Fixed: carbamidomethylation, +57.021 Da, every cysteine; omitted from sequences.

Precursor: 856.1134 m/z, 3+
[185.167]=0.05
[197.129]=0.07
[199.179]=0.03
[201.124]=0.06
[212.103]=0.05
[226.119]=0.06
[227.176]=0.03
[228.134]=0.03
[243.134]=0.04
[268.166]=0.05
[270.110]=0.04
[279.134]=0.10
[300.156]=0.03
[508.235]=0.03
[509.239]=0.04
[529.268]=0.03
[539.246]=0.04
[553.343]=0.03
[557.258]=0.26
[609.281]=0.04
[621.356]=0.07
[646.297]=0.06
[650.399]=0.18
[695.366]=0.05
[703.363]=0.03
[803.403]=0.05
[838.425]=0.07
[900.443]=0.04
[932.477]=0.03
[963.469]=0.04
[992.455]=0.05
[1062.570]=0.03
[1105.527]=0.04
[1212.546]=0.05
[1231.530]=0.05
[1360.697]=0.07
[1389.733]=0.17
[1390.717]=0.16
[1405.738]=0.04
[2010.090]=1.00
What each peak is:
- y5, 553.34
- y6, 650.40
- y13, 1389.73
- y13++, 695.37
- y19, 2010.09
- b6, 557.26
- b6-H2O, 539.25
- internal EL, 243.13
- internal PGL, 268.17
- internal DPG, 270.11
Best candidate: SSDPGLPPELALPAEAYAHPPPLAR - 60%
Neutral mass: 2565.318 Da

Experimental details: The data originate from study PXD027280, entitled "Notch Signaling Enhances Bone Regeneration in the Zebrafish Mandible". The sample was sourced from Danio rerio. For digestion, trypsin was used. Measured on Q Exactive HF. Multiply charged fragments may be listed at their singly charged m/z, since the data were charge-deconvoluted.